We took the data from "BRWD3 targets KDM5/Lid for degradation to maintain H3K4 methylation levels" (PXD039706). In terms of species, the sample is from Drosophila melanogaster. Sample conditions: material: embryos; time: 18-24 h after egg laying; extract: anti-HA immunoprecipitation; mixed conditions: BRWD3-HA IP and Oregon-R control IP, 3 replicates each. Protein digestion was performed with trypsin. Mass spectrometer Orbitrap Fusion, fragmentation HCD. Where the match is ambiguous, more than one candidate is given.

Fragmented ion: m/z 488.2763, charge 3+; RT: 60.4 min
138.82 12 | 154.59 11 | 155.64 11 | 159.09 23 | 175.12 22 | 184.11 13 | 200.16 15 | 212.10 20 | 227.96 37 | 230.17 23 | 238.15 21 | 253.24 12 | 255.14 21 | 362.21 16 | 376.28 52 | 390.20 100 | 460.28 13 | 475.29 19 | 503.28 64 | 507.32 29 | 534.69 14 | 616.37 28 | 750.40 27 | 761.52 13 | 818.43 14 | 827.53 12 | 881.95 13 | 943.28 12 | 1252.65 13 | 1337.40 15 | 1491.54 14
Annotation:
- y1+, 376.28
- y2+, 507.32
- y4+, 750.40
- b1+, 390.20
- b2+, 503.28
- b3+, 616.37
- a1+, 362.21
- a2+, 475.29
- internal PN-CO, 184.11
- internal PN, 212.10
- cleaved tag, 230.17
Candidates: {"[+229.1629]-C[+57.0215]IIPNEMK[+229.1629]": "confident"}
Mods: a TMT 6/10/11-plex tag on the N-terminus, carbamidomethylation on C1 and a TMT 6/10/11-plex tag on K8
Elemental formula: C58[13C]8H113N13[15N]2O17S2
Calculated mass: 1461.8089 Da
Error: -1.3 ppm
Bond coverage: 6 of 7
Precursor neutral mass: 1461.807 Da
Order not shown by the fragments: N5-E6